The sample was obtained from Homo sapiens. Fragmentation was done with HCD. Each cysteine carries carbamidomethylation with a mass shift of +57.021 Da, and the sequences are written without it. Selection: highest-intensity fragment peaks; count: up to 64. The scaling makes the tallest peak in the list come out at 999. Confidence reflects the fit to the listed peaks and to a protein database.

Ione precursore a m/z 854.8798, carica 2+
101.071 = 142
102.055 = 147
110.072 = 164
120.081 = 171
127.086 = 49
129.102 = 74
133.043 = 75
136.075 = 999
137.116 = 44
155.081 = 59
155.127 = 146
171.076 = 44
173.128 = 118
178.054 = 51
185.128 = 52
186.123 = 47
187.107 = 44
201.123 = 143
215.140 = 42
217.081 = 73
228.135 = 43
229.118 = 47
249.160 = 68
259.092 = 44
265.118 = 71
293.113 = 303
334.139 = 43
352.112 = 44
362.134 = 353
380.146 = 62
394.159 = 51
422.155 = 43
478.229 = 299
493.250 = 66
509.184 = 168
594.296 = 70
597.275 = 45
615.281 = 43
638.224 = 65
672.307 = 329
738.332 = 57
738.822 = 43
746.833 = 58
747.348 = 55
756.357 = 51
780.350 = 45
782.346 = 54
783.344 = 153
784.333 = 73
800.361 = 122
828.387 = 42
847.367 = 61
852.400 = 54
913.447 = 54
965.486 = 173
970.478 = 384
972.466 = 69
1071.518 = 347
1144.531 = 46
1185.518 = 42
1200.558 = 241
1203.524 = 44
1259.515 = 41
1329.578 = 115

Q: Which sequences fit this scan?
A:
- DTYEETGLQGHPSQF	high

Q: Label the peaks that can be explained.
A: 136.075 Y immonium | 970.478 y9 | 362.134 b3-H2O | 1071.518 y10 | 672.307 y6 | 293.113 int YE | 478.229 y4 | 1200.558 y11 | 120.081 F immonium | 509.184 b4 | 110.072 H immonium | 783.344 y7-NH3 | 102.055 E immonium | 101.071 Q immonium | 800.361 y7 | 1329.578 y12 | 217.081 b2 | 265.118 int TY | 638.224 b5 | 380.146 b3 | 746.833 y13++ | 738.332 y13-NH3++ | 913.447 y8 | 782.346 y7-H2O | 394.159 int TYE | 597.275 y5-H2O | 259.092 int EE | 615.281 y5 | 422.155 int YEE